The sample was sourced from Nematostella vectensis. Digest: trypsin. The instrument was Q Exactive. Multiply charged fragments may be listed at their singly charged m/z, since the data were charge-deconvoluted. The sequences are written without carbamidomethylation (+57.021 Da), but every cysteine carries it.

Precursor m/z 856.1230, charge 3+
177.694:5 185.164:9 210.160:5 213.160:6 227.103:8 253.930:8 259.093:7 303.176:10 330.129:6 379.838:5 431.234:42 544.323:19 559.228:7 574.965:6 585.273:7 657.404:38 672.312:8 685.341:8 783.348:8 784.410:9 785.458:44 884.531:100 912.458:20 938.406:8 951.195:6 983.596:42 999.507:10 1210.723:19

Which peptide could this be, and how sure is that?
VLEEEALQSPEMNLVVQLLQQR
Certainty: firm

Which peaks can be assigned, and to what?
a2 = 185.164; b2 = 213.160; internal PE = 227.103; internal EE = 259.093; y2 = 303.176; internal EEA = 330.129; y3 = 431.234; y4 = 544.323; internal PEMNL = 585.273; y5 = 657.404; b7 = 784.410; y6 = 785.458; y7 = 884.531; b8 = 912.458; y8 = 983.596; b9 = 999.507; y10 = 1210.723